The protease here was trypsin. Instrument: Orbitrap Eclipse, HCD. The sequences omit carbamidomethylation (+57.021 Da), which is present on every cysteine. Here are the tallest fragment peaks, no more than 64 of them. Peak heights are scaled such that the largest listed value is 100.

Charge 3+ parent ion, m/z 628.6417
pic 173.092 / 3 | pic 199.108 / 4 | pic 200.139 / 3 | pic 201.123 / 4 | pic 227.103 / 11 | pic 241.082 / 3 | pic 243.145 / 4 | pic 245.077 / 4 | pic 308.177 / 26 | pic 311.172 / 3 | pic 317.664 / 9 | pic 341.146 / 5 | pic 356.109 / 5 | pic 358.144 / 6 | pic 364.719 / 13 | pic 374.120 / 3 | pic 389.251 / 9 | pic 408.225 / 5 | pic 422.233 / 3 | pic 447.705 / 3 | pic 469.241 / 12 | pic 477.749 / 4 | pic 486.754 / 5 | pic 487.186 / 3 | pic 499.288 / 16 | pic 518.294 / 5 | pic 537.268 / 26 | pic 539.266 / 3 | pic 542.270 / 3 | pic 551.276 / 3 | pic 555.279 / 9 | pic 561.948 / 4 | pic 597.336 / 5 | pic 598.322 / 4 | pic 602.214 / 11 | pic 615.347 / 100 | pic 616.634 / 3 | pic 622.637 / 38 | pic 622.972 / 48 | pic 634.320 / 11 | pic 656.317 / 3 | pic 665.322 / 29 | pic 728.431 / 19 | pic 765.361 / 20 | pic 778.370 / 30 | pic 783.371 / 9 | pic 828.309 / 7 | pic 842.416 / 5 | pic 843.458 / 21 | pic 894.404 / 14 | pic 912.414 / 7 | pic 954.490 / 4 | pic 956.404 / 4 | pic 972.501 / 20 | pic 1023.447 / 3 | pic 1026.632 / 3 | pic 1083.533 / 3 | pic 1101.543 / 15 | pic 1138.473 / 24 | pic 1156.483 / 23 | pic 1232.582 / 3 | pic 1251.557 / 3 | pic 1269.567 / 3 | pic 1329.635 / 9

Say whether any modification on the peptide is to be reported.
No modifications to list.

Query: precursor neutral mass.
In daltons, 1882.903, from (m/z − 1.00728) × 3.

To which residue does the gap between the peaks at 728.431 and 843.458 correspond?
Observed difference: 115.027. Matching residue: aspartate (D). Residue mass: 115.027.

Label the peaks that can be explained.
* 389.251 = y3
* 518.294 = y4
* 615.347 = y5
* 308.177 = y5++
* 728.431 = y6
* 364.719 = y6++
* 843.458 = y7
* 422.233 = y7++
* 972.501 = y8
* 486.754 = y8++
* 1101.543 = y9
* 551.276 = y9++
* 1232.582 = y10
* 1329.635 = y11
* 665.322 = y11++
* 778.370 = y13++
* 842.416 = y14++
* 561.948 = y14+++
* 555.279 = b5
* 783.371 = b7
* 912.414 = b8
* 1156.483 = b10
* 1269.567 = b11
* 597.336 = y5-H2O
* 598.322 = y5-NH3
* 954.490 = y8-H2O
* 477.749 = y8-H2O++
* 1083.533 = y9-H2O
* 542.270 = y9-H2O++
* 656.317 = y11-H2O++
* 311.172 = b3-H2O
* 408.225 = b4-H2O
* 537.268 = b5-H2O
* 634.320 = b6-H2O
* 317.664 = b6-H2O++
* 765.361 = b7-H2O
* 894.404 = b8-H2O
* 447.705 = b8-H2O++
* 1023.447 = b9-H2O
* 1138.473 = b10-H2O
* 1251.557 = b11-H2O
* 173.092 = a2
* 622.637 = parent-H2O+++
* 622.972 = parent-NH3+++
* 199.108 = internal-PE-CO
* 200.139 = internal-AK
* 227.103 = internal-PE
* 243.145 = internal-NK
* 245.077 = internal-ED
* 341.146 = internal-PEN
* 356.109 = internal-EED-H2O
* 358.144 = internal-EPM
* 374.120 = internal-EED
* 469.241 = internal-PENK
* 487.186 = internal-EPME
* 602.214 = internal-PMEED

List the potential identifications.
#1 EAKPEPMEEDLPENKK	0.99